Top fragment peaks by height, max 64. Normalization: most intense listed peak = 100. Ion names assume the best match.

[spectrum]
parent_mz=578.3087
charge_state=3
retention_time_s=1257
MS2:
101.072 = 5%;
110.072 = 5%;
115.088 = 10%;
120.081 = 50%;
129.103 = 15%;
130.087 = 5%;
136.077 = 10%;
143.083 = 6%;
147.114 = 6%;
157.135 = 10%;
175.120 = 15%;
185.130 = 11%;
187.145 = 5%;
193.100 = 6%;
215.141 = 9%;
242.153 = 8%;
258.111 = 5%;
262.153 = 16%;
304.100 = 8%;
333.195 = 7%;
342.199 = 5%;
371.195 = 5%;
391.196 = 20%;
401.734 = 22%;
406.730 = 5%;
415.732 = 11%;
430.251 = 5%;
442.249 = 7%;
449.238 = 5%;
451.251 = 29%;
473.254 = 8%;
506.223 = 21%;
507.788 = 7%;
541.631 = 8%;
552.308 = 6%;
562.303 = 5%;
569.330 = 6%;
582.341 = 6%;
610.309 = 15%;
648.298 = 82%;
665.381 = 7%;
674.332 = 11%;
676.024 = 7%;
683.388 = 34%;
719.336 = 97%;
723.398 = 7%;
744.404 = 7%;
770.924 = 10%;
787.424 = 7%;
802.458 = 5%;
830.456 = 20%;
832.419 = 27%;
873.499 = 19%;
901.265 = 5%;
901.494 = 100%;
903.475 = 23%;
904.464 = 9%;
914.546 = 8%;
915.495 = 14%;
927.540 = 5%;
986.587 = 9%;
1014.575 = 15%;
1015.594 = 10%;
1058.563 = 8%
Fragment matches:
ion	m/z
y1	175.120
y2	262.153
y3	391.196
y4	506.223
y6	648.298
y7	719.336
y8	832.419
b2	215.141
b5	582.341
b6	683.388
b6++	342.199
b7	830.456
b7++	415.732
b8	901.494
b8++	451.251
b9	1014.575
b9++	507.788
b6-H2O	665.381
b6-H2O++	333.195
b7-H2O++	406.730
b8-H2O++	442.249
a2	187.145
a7	802.458
a8	873.499
a9	986.587
internal-AA-CO	115.088
internal-AA	143.083
internal-AI-CO	157.135
internal-AI	185.130
internal-AAD	258.111
immonium F	120.081
Interpretation: TIRPNTFAIAAADESR [0.99]
Elemental formula: C74H121N23O25 | Monoisotopic mass: 1731.8904 Da | Precursor mass error: +8.0 ppm | Intensity explained: 70% | Bonds covered: 11 of 15 | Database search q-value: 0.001 | Source protein: Electron transfer flavoprotein subunit alpha (DEACI_0460, A0A8S0WVS4) | Location: 157-172 | Peptide ends: one end was not made by the enzyme | Residues whose order the peaks leave open: T1-I2, R3-N5

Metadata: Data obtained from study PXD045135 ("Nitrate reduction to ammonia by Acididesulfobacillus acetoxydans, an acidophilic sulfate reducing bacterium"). The sample analysed here came from Acididesulfobacillus acetoxydans. Recorded for this sample: strain: DSM 29876; material: cells; medium: anoxic basal medium with glycerol and yeast extract; time: mid-exponential phase; treatment: nitrate as electron acceptor (20 mM nitrate). Digest: trypsin. Acquisition: HCD on Orbitrap Exploris 480.